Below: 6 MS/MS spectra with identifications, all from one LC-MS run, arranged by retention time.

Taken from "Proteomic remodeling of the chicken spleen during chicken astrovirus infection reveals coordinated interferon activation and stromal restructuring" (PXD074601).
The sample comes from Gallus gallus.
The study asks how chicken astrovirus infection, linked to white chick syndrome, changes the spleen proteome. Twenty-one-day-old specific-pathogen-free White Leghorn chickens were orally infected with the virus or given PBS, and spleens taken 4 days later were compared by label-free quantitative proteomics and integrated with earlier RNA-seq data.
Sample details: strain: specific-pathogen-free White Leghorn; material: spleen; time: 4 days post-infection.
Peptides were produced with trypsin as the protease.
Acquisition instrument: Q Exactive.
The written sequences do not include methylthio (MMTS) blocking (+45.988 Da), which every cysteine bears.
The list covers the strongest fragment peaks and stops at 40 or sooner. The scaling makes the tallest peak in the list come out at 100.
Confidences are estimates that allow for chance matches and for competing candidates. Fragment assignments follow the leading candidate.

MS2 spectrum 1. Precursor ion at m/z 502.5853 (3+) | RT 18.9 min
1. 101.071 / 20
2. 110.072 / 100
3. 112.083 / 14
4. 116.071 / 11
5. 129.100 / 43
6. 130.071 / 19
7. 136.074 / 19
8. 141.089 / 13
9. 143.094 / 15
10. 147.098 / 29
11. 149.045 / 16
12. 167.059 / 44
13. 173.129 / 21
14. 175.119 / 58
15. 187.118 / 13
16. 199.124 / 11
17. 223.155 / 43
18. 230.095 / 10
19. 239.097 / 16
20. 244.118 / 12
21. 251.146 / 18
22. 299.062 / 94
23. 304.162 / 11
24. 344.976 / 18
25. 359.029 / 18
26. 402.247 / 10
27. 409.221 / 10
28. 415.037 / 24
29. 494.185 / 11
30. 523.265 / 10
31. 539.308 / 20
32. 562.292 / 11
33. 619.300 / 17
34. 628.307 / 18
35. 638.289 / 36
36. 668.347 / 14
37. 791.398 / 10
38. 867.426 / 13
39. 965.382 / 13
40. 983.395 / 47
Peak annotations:
110.072	H immonium
175.119	y1
223.155	a2
251.146	b2
402.247	y3
539.308	y4
619.300	y11-H2O^2
628.307	y11^2
668.347	y5
Call: HIEGTGDKEHLNR - 0.90
PTMs: none
Molecular formula: C62H100N22O22
Precursor neutral mass: 1504.734 Da

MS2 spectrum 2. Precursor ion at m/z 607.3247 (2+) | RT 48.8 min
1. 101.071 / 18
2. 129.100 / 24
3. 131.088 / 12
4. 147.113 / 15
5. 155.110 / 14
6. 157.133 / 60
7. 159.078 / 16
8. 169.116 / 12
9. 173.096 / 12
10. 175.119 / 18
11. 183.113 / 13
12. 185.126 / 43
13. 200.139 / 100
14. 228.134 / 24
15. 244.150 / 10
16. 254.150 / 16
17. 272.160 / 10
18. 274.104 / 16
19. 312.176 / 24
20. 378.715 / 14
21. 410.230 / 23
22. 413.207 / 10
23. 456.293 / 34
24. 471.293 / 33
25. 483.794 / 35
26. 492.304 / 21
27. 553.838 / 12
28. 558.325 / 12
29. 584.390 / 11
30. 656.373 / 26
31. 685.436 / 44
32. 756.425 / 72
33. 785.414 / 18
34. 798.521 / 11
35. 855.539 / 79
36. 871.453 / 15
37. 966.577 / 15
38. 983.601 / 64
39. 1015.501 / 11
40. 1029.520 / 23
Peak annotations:
147.113	y1
157.133	a2
185.126	b2
254.150	b3-H2O
272.160	b3
274.104	int(SAD)
378.715	y7^2
471.293	y4
558.325	y5
756.425	y7
871.453	y8
1029.520	y10
Call: ALSADPTSPNLK - 0.99
PTMs: none
Molecular formula: C52H88N14O19
Precursor neutral mass: 1212.635 Da

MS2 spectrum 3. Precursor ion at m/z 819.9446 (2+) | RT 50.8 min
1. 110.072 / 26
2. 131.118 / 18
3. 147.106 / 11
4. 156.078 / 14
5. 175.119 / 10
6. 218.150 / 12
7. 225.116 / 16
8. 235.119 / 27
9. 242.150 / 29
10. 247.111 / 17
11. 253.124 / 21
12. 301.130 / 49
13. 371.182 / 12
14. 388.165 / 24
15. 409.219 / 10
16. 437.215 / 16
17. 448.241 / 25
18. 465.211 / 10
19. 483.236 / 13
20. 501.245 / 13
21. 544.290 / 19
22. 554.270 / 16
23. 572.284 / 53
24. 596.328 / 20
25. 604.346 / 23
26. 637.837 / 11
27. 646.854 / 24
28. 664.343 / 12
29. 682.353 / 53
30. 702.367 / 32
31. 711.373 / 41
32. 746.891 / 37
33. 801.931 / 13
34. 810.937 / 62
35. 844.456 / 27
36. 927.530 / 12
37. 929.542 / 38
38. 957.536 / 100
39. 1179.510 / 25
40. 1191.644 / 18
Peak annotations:
110.072	H immonium
218.150	y2
235.119	int(PH)
448.241	y4
465.211	int(PHTE)
596.328	b11^2
646.854	b12^2
664.343	y6-H2O
682.353	y6
702.367	b13-H2O^2
711.373	b13^2
746.891	b14^2
810.937	p-H2O^2
844.456	b8
929.542	a9
957.536	b9
1191.644	b11
Call: RTETVGSILPHTEAK - 0.90
PTMs: none
Molecular formula: C70H119N21O24
Precursor neutral mass: 1637.875 Da

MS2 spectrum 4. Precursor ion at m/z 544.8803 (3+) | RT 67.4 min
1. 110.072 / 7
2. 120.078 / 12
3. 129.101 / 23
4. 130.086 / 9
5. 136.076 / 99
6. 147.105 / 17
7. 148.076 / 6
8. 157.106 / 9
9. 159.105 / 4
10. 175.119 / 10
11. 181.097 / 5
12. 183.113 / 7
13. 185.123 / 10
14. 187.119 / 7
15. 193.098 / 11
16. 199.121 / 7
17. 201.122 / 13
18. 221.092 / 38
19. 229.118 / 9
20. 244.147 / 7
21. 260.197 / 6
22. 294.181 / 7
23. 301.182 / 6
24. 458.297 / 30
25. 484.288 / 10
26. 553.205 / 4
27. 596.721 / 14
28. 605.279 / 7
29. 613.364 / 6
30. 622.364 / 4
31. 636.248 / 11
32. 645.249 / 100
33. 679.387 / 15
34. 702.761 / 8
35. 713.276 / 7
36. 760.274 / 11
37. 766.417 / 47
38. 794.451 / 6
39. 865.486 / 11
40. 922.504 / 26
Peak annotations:
136.076	Y immonium
175.119	y1
201.122	a2
229.118	b2
553.205	y8^2
596.721	y9^2
636.248	y10-H2O^2
645.249	y10^2
702.761	y11^2
713.276	y5
760.274	y12^2
Call: LDDPSCSRPECYR - 0.99
PTMs: only the fixed ones
Molecular formula: C64H101N19O23S4
Precursor neutral mass: 1631.619 Da

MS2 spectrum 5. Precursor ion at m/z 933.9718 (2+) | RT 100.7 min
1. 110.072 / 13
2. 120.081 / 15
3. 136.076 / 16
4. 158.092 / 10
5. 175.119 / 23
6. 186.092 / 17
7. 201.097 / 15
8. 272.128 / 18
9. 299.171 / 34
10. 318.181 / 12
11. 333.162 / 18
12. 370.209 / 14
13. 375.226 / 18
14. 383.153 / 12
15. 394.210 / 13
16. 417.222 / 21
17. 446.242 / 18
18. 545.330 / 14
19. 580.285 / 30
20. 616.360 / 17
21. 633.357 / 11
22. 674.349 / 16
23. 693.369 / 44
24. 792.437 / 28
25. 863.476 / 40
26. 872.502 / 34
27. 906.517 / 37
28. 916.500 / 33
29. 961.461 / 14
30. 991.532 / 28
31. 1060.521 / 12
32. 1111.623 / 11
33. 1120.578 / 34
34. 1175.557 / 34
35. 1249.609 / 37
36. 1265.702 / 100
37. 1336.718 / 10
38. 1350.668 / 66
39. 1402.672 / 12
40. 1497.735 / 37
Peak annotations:
120.081	F immonium
136.076	Y immonium
158.092	y1-NH3
175.119	y1
299.171	b3
370.209	b4
417.222	y3
580.285	y4
693.369	y5
792.437	y6
863.476	y7
991.532	y8
1120.578	y9
1249.609	y10
1350.668	y11
1497.735	y12
Call: LANAFTEEQAVLYNQR - 0.99
PTMs: none
Molecular formula: C82H127N23O27
Precursor neutral mass: 1865.929 Da

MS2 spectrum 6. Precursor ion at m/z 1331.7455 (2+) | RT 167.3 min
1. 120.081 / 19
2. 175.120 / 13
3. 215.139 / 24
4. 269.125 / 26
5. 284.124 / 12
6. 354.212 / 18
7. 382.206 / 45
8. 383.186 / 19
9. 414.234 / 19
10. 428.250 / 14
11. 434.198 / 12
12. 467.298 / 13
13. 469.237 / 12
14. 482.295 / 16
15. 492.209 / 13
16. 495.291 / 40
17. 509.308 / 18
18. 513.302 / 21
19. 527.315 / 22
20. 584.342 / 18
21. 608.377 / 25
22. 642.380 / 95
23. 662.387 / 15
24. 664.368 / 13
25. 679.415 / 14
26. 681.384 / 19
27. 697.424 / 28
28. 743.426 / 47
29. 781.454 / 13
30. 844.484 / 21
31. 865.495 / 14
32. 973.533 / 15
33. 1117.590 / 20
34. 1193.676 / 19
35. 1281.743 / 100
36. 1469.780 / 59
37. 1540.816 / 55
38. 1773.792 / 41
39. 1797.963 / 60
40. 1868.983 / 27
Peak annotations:
382.206	int(PGNL)
383.186	int(PADV)
527.315	y5-H2O
642.380	y6
664.368	b7-NH3
681.384	b7
743.426	y7
865.495	b9
1193.676	b13
1281.743	y13
1469.780	y15
1540.816	y16
1797.963	y19
1868.983	y20
Call: VSPGNLLLAGSIAGMPAASLVTPADVIK - 0.90
PTMs: none
Molecular formula: C119H204N30O36S
Precursor neutral mass: 2661.476 Da